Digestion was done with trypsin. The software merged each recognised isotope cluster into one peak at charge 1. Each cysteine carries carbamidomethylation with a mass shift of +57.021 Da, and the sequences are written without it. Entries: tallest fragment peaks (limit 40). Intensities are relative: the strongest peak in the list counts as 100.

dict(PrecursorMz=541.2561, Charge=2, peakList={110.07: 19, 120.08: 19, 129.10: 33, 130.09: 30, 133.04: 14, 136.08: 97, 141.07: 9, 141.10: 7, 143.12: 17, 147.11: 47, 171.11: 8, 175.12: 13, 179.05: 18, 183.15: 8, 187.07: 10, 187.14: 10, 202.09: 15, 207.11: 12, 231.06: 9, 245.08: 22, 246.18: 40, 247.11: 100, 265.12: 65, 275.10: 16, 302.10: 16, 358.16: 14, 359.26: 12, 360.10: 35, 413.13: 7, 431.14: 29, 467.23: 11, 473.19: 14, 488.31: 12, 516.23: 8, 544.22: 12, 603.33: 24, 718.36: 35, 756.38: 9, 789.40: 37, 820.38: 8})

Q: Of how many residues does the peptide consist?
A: Number of residues: 9.

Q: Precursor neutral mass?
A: 1080.498 Da, obtained as 2 × (m/z − 1.00728).

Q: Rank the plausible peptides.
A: EYADDEIVK (prob. 99%)

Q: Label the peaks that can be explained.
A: y1 +K = 147.11, y2 +V = 246.18, y3 +I = 359.26, y4 +E = 488.31, y5 +D = 603.33, y6 +D = 718.36, y7 +A = 789.40, y1-H2O = 129.10, y1-NH3 = 130.09, b2-H2O = 275.10, a2 = 265.12, AD internal = 187.07, DD internal = 231.06, DE internal = 245.08, ADD internal = 302.10, DEI internal = 358.16, DDE internal = 360.10, ADDE internal = 431.14, DDEI internal = 473.19, Y immonium = 136.08